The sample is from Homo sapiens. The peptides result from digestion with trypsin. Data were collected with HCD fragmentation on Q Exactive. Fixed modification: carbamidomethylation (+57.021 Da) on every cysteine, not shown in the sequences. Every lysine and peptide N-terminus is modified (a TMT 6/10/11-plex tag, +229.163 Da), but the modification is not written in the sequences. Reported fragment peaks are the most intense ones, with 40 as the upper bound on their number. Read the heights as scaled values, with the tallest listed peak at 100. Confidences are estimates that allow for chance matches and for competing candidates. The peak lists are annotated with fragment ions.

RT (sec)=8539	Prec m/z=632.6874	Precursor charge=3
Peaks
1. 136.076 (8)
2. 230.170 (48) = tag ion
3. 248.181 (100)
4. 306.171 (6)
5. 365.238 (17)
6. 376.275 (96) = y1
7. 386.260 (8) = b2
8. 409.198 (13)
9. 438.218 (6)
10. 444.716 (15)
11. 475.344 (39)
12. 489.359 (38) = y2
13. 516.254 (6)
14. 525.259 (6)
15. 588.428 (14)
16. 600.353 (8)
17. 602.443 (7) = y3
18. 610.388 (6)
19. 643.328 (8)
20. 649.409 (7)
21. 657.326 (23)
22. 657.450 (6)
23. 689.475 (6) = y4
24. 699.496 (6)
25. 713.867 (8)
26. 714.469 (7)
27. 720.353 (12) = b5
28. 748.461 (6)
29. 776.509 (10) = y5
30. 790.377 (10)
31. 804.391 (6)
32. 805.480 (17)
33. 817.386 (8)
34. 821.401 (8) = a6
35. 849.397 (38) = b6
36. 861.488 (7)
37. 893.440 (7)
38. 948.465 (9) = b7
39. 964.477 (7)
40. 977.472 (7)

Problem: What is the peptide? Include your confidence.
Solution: {"GVSCSEVTASSLIK": "near certain"}

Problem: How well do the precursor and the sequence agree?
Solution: The error is -1.9 ppm relative to the theoretical m/z of 632.6886.